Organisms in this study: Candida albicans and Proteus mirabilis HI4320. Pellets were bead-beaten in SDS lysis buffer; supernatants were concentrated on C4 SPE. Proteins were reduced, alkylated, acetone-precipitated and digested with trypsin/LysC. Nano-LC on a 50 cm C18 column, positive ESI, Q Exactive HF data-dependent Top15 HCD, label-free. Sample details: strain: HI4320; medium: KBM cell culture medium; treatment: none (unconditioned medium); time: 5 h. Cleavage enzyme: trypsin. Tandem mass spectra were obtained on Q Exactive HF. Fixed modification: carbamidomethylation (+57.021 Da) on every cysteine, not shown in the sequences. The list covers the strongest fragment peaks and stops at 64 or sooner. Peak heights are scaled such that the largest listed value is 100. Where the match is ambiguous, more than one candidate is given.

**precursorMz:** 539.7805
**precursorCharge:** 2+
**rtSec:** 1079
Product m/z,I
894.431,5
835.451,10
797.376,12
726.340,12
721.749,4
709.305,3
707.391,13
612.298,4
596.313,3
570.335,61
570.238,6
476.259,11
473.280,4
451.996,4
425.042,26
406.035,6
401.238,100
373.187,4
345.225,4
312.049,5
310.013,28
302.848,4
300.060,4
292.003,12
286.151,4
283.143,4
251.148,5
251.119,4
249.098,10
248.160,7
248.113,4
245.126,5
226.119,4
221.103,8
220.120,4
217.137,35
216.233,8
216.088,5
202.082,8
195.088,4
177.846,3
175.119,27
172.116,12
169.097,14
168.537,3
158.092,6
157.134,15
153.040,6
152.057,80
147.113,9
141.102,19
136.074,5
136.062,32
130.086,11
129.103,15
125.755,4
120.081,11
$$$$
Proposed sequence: IAPANSNYTK
Assignment confidence: strong
Other possibilities: none
Modified residues: none; Molecular formula: C47H75N13O16; Calculated mass: 1077.5455 Da; Bond coverage: 6 of 9; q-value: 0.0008; Organism: Proteus mirabilis; Order not shown by the fragments: I1-A2, S6-Y8
Explained peaks: 129.10 = y1-H2O | 157.13 = a2 | 726.34 = y6 | 797.38 = y7 | 130.09 = y1-NH3 | 147.11 = y1 | 248.16 = y2 | 136.07 = immonium Y | 894.43 = y8 | 612.30 = y5
Further peaks fit a co-eluting peptide: MIQHPAVQR, charge 2, m/z 540.29; its peaks: 175.12 = y1 | 373.19 = b3 | 473.28 = y4 | 570.34 = y5 | 707.39 = y6 | 835.45 = y7